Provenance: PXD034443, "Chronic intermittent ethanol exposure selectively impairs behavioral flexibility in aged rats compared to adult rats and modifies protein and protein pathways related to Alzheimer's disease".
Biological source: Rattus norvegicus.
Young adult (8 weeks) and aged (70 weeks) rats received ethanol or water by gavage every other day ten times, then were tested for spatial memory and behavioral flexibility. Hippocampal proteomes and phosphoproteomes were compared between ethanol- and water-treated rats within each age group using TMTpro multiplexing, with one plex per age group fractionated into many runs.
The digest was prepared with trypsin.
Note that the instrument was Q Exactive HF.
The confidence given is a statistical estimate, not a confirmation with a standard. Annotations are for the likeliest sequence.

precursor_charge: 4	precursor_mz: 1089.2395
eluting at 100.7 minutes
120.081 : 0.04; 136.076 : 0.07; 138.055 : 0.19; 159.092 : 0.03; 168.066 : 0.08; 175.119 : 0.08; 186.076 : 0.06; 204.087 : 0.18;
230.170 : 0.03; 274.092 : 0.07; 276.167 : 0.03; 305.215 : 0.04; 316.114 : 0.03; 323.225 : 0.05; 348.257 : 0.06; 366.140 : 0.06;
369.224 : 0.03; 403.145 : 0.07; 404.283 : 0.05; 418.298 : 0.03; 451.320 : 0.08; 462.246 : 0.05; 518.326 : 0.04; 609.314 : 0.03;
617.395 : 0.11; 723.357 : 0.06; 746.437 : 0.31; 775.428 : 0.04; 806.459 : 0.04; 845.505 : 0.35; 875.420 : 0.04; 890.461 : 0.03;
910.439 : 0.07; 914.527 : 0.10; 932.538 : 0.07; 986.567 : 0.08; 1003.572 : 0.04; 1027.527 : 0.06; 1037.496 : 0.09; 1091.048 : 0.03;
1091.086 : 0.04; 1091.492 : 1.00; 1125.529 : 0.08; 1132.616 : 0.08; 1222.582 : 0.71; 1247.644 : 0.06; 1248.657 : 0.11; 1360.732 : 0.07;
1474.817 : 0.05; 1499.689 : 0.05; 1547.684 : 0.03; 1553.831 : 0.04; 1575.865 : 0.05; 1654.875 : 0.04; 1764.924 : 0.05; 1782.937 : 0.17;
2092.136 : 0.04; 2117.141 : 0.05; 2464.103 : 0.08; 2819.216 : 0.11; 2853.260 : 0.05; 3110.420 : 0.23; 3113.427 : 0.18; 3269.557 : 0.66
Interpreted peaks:
ion	m/z
imm F	120.081
imm Y	136.076
imm W	159.092
y1	175.119
y2	276.167
intact tag	305.215
int(AED)	316.114
int(SAED)	403.145
b1	404.283
y3	462.246
b2	518.326
y4	609.314
b3	617.395
y5	723.357
b4	746.437
b5	845.505
b6-18	914.527
b6	932.538
b7	1003.572
y8	1037.496
b8	1132.616
b9	1247.644
b10	1360.732
Ranking:
  [+304.2071]-VNVEVSAEDLLTC[+57.0215]C[+57.0215]GIQC[+57.0215]GDGC[+57.0215]NGGYPSGAWNFWTR (highly likely, 90%)
Formula: C179[13C]7H278N50[15N]2O61S4; Calculated mass: 4352.9308 Da; Precursor mass error: -0.4 ppm; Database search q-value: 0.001; Measured neutral mass: 4352.929 Da; Order not fixed by the main ion series: L11-S28, G29-W31